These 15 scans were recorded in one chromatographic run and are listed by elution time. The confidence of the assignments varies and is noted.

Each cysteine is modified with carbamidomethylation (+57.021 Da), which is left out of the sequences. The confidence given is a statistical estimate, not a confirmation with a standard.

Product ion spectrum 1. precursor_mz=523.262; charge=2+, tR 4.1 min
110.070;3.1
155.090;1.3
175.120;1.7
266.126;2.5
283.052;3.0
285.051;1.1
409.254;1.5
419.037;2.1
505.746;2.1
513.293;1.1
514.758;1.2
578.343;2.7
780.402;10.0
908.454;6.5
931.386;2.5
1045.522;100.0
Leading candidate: HQGPAGPEPR
Probability: 90%
Peak labels: [(175.120, "y1"), (780.402, "y8"), (908.454, "y9"), (266.126, "b2"), (514.758, "p-NH3²⁺"), (1045.522, "p"), (110.070, "immonium H")]

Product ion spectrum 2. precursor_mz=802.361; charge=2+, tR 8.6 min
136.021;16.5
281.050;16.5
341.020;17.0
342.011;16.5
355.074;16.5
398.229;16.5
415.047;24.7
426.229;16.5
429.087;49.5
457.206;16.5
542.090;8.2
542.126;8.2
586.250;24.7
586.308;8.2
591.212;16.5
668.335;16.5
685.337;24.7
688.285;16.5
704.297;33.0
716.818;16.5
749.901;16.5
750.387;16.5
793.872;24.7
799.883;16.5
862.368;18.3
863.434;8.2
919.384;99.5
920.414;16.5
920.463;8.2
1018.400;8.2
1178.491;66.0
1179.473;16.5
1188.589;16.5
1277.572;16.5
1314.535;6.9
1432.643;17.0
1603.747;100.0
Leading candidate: ATGPVCVGASNNADDR
Probability: 90%
Peak labels: [(704.297, "y6"), (862.368, "y8"), (919.384, "y9"), (1178.491, "y11"), (1277.572, "y12"), (685.337, "b7")]

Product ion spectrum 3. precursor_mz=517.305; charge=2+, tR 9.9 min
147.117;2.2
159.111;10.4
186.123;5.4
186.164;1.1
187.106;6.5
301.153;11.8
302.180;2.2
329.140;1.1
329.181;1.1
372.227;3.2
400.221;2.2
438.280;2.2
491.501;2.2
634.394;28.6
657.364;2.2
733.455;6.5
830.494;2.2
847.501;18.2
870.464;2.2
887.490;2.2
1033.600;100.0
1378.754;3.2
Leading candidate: SVNVPVKYK
Probability: 99%
Peak labels: [(438.280, "y3"), (634.394, "y5"), (733.455, "y6"), (847.501, "y7"), (187.106, "b2"), (301.153, "b3"), (400.221, "b4"), (887.490, "b8"), (870.464, "b8-NH3"), (159.111, "a2"), (1033.600, "p")]

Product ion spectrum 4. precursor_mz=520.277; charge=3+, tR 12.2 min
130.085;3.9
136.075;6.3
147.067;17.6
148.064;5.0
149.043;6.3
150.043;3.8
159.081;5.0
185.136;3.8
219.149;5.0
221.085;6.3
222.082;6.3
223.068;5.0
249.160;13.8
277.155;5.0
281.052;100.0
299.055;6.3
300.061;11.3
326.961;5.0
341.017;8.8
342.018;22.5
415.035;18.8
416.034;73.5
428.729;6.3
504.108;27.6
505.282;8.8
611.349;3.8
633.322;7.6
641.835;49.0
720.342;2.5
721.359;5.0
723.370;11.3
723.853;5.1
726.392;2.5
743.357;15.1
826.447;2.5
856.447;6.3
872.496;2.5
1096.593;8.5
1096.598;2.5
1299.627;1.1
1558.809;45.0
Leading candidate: LYWSHNTRPGSLK
Probability: 99%
Peak labels: [(872.496, "y8"), (505.282, "y9²⁺"), (1096.593, "y10"), (641.835, "y11²⁺"), (723.370, "y12²⁺"), (277.155, "b2"), (1299.627, "b11"), (130.085, "y1-NH3"), (633.322, "y11-NH3²⁺"), (249.160, "a2"), (1558.809, "p"), (136.075, "immonium Y")]

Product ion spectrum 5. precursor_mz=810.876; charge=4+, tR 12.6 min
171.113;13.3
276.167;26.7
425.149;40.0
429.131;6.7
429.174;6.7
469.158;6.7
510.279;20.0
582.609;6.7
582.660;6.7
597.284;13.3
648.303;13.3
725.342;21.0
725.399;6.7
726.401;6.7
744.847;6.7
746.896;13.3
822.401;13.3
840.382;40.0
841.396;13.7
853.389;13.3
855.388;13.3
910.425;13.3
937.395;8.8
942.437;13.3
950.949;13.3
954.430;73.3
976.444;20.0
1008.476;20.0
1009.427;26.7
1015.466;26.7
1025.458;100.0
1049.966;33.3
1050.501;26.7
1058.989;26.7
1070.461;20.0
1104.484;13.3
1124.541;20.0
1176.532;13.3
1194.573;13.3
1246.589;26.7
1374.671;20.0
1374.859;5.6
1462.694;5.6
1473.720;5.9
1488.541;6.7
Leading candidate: VNDYRAQEAGAAKPAGADDESVANDQSSFTR
Probability: 90%
Peak labels: [(276.167, "y2"), (840.382, "y7"), (954.430, "y8"), (1025.458, "y9"), (1124.541, "y10"), (841.396, "y25³⁺"), (648.303, "b5"), (976.444, "b8"), (1246.589, "b12"), (1374.671, "b13"), (950.949, "b19²⁺"), (1015.466, "b20²⁺"), (1058.989, "b21²⁺"), (937.395, "y8-NH3"), (597.284, "y11-H2O²⁺"), (942.437, "b19-NH3²⁺"), (1049.966, "b21-H2O²⁺"), (171.113, "VA internal"), (429.174, "ANDQ internal")]

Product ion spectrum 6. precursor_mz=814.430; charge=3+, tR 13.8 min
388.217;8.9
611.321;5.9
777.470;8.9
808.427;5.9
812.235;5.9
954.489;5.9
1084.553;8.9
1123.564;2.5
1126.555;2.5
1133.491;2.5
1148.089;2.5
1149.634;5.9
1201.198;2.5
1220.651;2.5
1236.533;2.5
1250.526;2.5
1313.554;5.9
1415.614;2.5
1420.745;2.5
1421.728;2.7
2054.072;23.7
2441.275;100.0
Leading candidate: TTGKPHGNVETVAEDKFNQIKK
Probability: 90%
Peak labels: [(777.470, "y6"), (1149.634, "y9"), (1220.651, "y10"), (2054.072, "y18"), (388.217, "b4"), (611.321, "b12²⁺"), (1421.728, "b14"), (1148.089, "b21²⁺"), (808.427, "p-H2O³⁺"), (2441.275, "p")]

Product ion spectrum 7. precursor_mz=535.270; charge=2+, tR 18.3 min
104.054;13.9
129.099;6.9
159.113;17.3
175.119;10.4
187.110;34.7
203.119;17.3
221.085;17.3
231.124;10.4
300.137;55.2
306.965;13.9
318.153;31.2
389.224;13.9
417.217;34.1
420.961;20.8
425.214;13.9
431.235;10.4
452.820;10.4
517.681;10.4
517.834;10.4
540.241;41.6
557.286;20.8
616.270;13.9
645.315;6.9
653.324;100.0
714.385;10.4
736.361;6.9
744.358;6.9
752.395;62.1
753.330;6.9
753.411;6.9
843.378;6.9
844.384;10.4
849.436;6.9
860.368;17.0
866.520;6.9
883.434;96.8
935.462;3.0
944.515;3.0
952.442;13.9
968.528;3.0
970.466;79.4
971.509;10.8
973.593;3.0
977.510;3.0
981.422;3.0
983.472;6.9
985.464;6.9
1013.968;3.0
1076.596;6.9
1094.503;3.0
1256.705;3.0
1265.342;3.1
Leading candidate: VSMVLDSYR
Probability: 99%
Peak labels: [(175.119, "y1"), (425.214, "y3"), (540.241, "y4"), (653.324, "y5"), (752.395, "y6"), (883.434, "y7"), (970.466, "y8"), (187.110, "b2"), (417.217, "b4"), (300.137, "b3-H2O"), (159.113, "a2"), (389.224, "a4"), (431.235, "SMVL internal"), (104.054, "immonium M")]

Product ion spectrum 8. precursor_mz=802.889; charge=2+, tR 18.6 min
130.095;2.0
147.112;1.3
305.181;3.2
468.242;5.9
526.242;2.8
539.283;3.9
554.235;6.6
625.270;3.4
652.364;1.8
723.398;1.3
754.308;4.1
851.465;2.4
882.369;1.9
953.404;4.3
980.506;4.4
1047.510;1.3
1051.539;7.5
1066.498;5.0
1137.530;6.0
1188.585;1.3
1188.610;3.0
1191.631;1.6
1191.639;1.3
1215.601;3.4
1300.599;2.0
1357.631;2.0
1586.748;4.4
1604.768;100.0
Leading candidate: (pyro)-QGTFHAEQAIAYGTK
Probability: 99%
Peak labels: [(147.112, "y1"), (305.181, "y3"), (468.242, "y4"), (539.283, "y5"), (652.364, "y6"), (723.398, "y7"), (851.465, "y8"), (980.506, "y9"), (1051.539, "y10"), (1188.610, "y11"), (554.235, "b5"), (625.270, "b6"), (754.308, "b7"), (882.369, "b8"), (953.404, "b9"), (1066.498, "b10"), (1137.530, "b11"), (1300.599, "b12"), (1357.631, "b13"), (526.242, "a5"), (1604.768, "p")]

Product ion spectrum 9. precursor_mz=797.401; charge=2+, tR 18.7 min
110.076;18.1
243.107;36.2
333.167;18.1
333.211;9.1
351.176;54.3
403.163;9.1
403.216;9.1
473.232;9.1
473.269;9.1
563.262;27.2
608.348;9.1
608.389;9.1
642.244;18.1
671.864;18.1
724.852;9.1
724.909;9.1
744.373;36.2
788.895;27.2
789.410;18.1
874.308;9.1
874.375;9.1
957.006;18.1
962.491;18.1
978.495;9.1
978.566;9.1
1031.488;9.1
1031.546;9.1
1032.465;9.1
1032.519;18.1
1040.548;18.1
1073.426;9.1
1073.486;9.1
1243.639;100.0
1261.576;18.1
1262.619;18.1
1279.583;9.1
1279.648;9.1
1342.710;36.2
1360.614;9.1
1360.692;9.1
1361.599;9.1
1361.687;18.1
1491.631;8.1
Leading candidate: HNVPDWENAVVVSK
Probability: 90%
Peak labels: [(333.211, "y3"), (1031.546, "y9"), (1243.639, "y11"), (1342.710, "y12"), (671.864, "y12²⁺"), (351.176, "b3"), (563.262, "b5"), (1261.576, "b11"), (333.167, "b3-H2O"), (788.895, "p-NH3²⁺")]

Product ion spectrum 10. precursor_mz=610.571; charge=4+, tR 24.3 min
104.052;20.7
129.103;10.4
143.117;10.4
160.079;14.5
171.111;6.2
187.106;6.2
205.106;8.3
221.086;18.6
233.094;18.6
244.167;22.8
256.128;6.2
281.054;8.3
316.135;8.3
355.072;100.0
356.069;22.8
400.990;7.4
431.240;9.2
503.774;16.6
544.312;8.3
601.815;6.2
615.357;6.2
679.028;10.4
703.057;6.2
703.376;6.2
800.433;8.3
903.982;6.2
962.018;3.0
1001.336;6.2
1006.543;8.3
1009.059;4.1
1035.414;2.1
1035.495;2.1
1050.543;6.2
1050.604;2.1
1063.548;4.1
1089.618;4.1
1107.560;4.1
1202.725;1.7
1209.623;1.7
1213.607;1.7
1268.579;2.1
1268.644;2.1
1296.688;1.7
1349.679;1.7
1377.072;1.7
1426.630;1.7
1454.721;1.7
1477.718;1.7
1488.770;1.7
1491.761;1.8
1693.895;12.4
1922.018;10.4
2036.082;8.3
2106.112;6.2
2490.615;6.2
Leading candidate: MTTALDLTTCEKLEHLQPIPK
Probability: 90%
Peak labels: [(244.167, "y2"), (1202.725, "y10"), (1693.895, "y14"), (903.982, "y15²⁺"), (1922.018, "y16"), (679.028, "y17³⁺"), (2106.112, "y18"), (233.094, "b2"), (129.103, "y1-H2O"), (1009.059, "y17-H2O²⁺"), (316.135, "b3-H2O"), (104.052, "immonium M")]

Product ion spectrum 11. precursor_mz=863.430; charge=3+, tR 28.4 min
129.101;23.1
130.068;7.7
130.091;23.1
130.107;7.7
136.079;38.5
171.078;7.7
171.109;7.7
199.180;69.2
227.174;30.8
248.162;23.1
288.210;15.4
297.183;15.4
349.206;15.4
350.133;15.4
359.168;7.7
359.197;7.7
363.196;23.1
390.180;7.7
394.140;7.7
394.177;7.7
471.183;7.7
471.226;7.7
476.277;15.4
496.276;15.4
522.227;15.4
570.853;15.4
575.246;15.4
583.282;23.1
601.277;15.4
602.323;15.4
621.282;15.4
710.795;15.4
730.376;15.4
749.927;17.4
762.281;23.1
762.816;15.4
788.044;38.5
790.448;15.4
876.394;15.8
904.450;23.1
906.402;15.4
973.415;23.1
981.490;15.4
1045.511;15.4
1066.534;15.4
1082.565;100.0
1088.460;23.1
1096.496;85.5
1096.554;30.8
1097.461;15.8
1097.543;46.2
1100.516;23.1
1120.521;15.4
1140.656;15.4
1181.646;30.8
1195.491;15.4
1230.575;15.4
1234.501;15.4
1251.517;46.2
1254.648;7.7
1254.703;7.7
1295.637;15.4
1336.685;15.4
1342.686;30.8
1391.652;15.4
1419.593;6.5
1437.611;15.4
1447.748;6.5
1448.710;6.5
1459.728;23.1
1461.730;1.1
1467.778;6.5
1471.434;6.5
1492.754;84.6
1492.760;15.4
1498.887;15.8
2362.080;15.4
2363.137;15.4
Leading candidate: LLYNDYKADPESFKDLIDAETK
Probability: 60%
Peak labels: [(248.162, "y2"), (904.450, "y8"), (1492.754, "y13"), (2362.080, "y20"), (227.174, "b2"), (981.490, "b8"), (129.101, "y1-H2O"), (359.197, "y3-H2O"), (1391.652, "b12-H2O"), (1097.543, "b19-H2O²⁺"), (199.180, "a2")]

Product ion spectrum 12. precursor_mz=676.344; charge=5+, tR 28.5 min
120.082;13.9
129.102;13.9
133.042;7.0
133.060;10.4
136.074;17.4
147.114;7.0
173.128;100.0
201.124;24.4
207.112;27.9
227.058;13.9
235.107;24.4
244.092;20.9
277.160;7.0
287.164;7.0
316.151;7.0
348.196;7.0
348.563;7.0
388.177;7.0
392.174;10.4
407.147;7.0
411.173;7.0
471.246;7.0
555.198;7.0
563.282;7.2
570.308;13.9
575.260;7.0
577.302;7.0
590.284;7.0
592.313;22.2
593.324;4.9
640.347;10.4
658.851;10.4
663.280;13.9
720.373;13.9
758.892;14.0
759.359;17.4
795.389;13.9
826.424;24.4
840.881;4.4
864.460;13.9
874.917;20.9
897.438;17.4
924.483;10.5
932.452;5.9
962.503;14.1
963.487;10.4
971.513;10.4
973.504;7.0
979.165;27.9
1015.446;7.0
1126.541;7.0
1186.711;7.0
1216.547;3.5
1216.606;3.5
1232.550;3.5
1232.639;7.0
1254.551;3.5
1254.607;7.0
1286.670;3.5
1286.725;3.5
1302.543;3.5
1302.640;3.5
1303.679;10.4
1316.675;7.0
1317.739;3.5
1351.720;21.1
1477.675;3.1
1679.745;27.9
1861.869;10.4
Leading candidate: TVDQYLNLKLDNVICLNEDKYPHMQSVK
Probability: 90%
Peak labels: [(147.114, "y1"), (592.313, "y5"), (826.424, "y7"), (874.917, "y14²⁺"), (1861.869, "y15"), (924.483, "y23³⁺"), (201.124, "b2"), (316.151, "b3"), (1303.679, "b11"), (758.892, "b13²⁺"), (129.102, "y1-H2O"), (1286.670, "b11-NH3"), (1316.675, "b22-NH3²⁺"), (173.128, "a2"), (133.042, "immonium C(cam)"), (136.074, "immonium Y")]

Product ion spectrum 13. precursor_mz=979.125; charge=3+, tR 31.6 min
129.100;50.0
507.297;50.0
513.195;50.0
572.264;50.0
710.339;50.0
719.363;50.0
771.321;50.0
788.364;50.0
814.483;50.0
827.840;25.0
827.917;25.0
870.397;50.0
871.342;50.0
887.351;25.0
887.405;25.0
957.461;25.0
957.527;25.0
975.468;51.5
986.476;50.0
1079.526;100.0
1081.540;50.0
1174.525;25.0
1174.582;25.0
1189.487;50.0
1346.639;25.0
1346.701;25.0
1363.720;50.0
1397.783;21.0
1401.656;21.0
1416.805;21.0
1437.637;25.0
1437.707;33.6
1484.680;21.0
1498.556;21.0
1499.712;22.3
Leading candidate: VSEDNTQLVPDDNAPNFGTDLADNFVK
Probability: 60%
Peak labels: [(507.297, "y4"), (1079.526, "y10"), (1437.707, "y13"), (719.363, "y13²⁺"), (1081.540, "y20²⁺"), (887.405, "b8"), (986.476, "b9"), (710.339, "y13-H2O²⁺"), (870.397, "b8-NH3"), (513.195, "PDDNA internal")]

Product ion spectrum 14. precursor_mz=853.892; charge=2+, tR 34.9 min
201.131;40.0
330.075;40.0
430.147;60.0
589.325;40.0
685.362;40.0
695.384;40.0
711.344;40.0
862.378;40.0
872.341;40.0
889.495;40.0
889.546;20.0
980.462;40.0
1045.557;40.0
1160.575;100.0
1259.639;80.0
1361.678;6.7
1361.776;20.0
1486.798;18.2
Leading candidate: CDATVDDLIDAIEEK
Probability: 90%
Peak labels: [(589.325, "y5"), (1045.557, "y9"), (1160.575, "y10"), (1259.639, "y11"), (430.147, "b4-H2O"), (872.341, "b8-H2O")]

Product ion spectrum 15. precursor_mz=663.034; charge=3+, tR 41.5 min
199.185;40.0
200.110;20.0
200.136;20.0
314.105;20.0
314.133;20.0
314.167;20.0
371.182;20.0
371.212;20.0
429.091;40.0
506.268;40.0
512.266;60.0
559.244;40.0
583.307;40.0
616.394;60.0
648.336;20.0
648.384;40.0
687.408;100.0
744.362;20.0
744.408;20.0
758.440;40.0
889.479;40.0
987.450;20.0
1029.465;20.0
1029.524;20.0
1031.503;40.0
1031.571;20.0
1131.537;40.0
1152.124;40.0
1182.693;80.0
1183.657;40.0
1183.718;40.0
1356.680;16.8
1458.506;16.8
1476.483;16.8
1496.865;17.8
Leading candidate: DALAYLASPEVVAASAILGR
Probability: 60%
Peak labels: [(687.408, "y7"), (758.440, "y8"), (1182.693, "y12"), (1031.503, "b10"), (371.212, "y8-NH3²⁺"), (314.133, "SPE internal")]

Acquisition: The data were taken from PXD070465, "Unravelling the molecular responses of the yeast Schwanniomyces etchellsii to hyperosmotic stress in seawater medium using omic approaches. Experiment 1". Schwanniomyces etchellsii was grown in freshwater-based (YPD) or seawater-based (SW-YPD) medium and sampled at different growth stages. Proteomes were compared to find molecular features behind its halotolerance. Sample details: organism: Schwanniomyces etchellsii; strain: CECT 11406; material: yeast cells. The digestion used trypsin. Spectrometer: TripleTOF 6600+.